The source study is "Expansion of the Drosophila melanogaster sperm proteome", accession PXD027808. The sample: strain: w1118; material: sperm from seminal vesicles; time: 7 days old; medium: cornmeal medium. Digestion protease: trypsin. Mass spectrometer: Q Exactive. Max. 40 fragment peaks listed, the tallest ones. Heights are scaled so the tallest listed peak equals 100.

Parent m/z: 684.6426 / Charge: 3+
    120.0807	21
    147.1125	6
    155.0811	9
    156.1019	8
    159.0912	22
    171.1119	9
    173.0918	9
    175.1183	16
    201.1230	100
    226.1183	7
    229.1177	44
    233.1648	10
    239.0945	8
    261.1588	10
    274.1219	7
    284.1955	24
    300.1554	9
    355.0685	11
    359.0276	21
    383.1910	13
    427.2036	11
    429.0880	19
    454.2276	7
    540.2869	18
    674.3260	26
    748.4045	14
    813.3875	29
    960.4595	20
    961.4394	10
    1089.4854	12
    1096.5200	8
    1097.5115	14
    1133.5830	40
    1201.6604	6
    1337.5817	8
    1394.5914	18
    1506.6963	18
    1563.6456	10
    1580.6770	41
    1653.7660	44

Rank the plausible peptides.
DIATAWGTM[Oxidation]EFGTDIHDR
Conf.: high, 99%
Next best: none in contention

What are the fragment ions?
  175.1183 y(1)+
  427.2036 y(3)+
  540.2869 y(4)+
  813.3875 y(7)+
  960.4595 y(8)+
  1089.4854 y(9)+
  1337.5817 y(11)+
  1394.5914 y(12)+
  1580.6770 y(13)+
  229.1177 b(2)+
  300.1554 b(3)+
  1563.6456 y(13)-NH3+
  383.1910 b(4)-H2O+
  454.2276 b(5)-H2O+
  201.1230 a(2)+
  155.0811 internal-AT-H2O
  173.0918 internal-AT
  120.0807 imm. F
  159.0912 imm. W

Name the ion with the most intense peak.
m/z 201.1230, ion a(2)+, the first 2 residues (DI), charge 1+, minus CO.

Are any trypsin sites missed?
None were missed.

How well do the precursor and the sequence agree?
Compared with the calculated m/z (684.6424), the error amounts to +0.3 ppm.